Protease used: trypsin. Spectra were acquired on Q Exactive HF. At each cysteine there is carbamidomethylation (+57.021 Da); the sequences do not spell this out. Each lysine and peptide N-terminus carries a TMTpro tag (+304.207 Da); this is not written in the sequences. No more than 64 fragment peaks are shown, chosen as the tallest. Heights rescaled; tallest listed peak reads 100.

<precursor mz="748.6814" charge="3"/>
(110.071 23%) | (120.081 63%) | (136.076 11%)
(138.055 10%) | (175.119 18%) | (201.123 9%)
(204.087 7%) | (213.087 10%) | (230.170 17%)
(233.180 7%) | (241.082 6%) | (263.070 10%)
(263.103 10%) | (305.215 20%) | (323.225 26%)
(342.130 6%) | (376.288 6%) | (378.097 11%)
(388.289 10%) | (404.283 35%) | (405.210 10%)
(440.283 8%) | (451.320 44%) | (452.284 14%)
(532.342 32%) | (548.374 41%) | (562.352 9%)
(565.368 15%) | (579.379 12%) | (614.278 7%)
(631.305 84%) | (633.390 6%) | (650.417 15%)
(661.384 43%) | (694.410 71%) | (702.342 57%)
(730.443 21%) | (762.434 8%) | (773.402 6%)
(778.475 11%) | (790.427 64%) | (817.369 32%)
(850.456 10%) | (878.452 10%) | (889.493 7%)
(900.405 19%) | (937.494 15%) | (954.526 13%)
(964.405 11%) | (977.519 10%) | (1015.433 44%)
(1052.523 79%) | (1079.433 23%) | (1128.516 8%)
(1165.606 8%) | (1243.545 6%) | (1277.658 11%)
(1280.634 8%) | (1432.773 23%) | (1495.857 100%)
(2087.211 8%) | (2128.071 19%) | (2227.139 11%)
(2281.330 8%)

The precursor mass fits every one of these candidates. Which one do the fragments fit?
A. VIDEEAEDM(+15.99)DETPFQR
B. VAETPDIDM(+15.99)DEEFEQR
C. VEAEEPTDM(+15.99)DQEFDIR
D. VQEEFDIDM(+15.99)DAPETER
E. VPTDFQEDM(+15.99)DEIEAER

Candidate D: VQEEFDIDM(+15.99)DAPETER. Matched b and y ions per candidate: 2 for A, 2 for B, 2 for C, 15 for D and 2 for E.

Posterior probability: 0.99
Fragment ions: 631.305 -> y5; 1052.523 -> b6; 790.427 -> b4; 120.081 -> F immonium; 702.342 -> y6; 1015.433 -> y9-CH4SO; 661.384 -> b3; 404.283 -> b1; 817.369 -> y7; 532.342 -> b2; 1079.433 -> y9; 305.215 -> whole tag; 900.405 -> y8-CH4SO; 175.119 -> y1; 937.494 -> b5; 964.405 -> y8; 378.097 -> int(DM(+15.99)D); 405.210 -> y3; 263.070 -> int(DM(+15.99)); 263.103 -> int(FD); 1280.634 -> b8; 1128.516 -> y10-CH4SO; 1165.606 -> b7; 762.434 -> a4; 614.278 -> y5-NH3; 633.390 -> a3; 376.288 -> a1; 1243.545 -> y11-CH4SO; 773.402 -> b4-NH3